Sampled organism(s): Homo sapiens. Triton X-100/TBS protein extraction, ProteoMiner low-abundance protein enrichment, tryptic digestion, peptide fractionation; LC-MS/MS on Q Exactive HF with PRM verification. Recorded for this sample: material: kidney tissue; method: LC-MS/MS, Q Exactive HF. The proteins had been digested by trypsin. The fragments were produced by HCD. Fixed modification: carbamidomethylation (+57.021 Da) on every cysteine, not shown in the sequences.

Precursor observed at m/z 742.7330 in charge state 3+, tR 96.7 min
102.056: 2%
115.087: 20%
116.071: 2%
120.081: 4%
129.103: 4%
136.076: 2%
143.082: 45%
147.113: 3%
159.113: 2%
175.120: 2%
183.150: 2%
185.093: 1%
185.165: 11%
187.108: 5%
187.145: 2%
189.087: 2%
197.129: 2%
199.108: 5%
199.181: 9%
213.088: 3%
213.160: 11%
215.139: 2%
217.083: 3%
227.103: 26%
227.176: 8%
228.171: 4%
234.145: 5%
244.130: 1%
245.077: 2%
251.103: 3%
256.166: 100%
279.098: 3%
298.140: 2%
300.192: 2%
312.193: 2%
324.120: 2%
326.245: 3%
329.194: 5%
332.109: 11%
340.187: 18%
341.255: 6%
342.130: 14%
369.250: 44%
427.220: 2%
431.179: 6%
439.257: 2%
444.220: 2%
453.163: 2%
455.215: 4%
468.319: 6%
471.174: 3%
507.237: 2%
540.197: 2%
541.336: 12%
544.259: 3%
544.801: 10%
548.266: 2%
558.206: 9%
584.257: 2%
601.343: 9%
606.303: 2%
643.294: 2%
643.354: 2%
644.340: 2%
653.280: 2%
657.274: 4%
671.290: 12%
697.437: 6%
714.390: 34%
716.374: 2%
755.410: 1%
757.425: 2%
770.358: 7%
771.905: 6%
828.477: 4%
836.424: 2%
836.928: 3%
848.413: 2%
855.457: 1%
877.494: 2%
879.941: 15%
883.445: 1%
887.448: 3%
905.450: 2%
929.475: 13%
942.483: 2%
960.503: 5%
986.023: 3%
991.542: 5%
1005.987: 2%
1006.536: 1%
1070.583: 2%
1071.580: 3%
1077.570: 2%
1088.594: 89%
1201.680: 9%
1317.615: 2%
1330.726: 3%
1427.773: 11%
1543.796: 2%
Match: (+43.01)-VLIVSEDPELPYMRPPLSK
Probability correct: 99%
Mods: carbamylation on the N-terminus
Chemical formula: C101H164N24O30S
Monoisotopic mass: 2225.1766 Da
Bond coverage: 16 of 18
Protein's organism: Homo sapiens
Marked peaks: 102.056 -> E immonium | 115.087 -> a1 | 129.103 -> y1-H2O | 136.076 -> Y immonium | 143.082 -> b1 | 147.113 -> y1 | 159.113 -> int(VS-CO) | 185.093 -> int(DP-CO) | 185.165 -> int(IV-CO) | 187.108 -> int(VS) | 189.087 -> int(SE-CO) | 199.108 -> int(PE-CO) | 199.181 -> int(LI-CO) | 213.088 -> int(DP) | 213.160 -> int(IV) | 217.083 -> int(SE) | 227.103 -> int(PE) | 227.176 -> int(LI) | 228.171 -> a2 | 234.145 -> y2 | 245.077 -> int(ED) | 256.166 -> b2 | 300.192 -> int(IVS) | 324.120 -> int(EDP-H2O) | 326.245 -> int(LIV) | 332.109 -> int(SED) | 340.187 -> int(PEL) | 341.255 -> a3 | 342.130 -> int(EDP) | 369.250 -> b3 | 431.179 -> int(VSED) | 455.215 -> int(DPEL) | 468.319 -> b4 | 471.174 -> int(EDPE) | 541.336 -> y5 | 544.801 -> y9++ | 548.266 -> int(PYMR) | 601.343 -> y10++ | 697.437 -> y6 | 714.390 -> y12++ | 771.905 -> y13++ | 828.477 -> y7 | 836.424 -> y14++ | 836.928 -> y14++ M+1 | 879.941 -> y15++ | 883.445 -> b15-NH3++ | 929.475 -> y16++ | 986.023 -> y17++ | 991.542 -> y8 | 1070.583 -> y9-H2O | 1071.580 -> y9-H2O M+1 | 1088.594 -> y9 | 1201.680 -> y10 | 1330.726 -> y11 | 1427.773 -> y12